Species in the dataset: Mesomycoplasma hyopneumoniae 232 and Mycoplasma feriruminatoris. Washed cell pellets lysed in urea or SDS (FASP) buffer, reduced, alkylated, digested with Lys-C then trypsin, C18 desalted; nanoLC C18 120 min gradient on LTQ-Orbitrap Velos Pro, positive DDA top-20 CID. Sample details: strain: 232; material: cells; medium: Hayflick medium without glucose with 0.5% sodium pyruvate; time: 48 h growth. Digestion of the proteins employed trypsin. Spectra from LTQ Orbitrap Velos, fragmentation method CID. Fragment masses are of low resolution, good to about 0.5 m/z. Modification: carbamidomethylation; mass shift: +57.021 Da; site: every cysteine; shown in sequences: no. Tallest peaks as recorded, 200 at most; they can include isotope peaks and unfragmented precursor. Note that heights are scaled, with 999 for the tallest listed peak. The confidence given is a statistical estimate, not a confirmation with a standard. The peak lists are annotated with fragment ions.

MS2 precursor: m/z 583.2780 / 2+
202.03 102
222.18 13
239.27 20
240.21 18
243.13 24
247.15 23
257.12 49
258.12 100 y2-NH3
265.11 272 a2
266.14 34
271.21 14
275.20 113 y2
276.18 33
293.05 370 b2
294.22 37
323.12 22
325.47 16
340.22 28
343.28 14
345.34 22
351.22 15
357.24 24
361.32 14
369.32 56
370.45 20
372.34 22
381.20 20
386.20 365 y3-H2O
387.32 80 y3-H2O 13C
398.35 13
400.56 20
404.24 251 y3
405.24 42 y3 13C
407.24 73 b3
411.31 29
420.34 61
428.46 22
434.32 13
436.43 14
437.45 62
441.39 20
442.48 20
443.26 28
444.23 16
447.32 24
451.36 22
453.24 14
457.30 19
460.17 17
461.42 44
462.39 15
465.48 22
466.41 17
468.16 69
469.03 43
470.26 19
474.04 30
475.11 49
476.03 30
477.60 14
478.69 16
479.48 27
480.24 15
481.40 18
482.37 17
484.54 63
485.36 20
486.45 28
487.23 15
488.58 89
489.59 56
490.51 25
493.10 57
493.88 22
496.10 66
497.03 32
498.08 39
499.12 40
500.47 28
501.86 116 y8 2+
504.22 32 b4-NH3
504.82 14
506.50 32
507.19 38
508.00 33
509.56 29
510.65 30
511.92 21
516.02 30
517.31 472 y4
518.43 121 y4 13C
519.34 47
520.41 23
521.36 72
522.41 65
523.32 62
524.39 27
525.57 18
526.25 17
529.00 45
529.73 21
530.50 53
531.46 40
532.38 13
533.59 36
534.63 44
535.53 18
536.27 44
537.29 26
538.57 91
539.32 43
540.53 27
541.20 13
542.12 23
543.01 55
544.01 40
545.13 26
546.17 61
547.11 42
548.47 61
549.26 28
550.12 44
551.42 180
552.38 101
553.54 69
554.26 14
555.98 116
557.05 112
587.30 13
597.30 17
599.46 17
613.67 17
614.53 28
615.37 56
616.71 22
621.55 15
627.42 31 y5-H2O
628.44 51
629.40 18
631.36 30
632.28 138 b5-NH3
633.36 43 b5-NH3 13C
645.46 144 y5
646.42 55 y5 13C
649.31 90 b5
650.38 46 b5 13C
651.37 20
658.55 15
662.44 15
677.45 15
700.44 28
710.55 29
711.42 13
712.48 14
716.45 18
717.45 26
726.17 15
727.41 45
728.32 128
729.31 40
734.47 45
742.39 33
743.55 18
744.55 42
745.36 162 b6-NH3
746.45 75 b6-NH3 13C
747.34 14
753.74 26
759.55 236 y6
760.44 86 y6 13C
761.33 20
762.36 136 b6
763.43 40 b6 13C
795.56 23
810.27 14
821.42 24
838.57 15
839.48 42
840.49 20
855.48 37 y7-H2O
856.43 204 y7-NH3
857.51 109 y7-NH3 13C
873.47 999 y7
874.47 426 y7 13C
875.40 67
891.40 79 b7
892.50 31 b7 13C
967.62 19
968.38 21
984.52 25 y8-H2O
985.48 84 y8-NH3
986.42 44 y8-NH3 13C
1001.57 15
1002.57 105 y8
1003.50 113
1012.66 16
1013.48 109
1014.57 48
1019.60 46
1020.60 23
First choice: YENNQIEQK
Conf.: very strong
Mods: none; Chemical formula: C49H76N14O19; Bond coverage: 7 of 8; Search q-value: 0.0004; Protein: UvrABC system protein B (uvrB, Q5ZZN8); Residues: 204-212; Precursor neutral mass: 1164.541 Da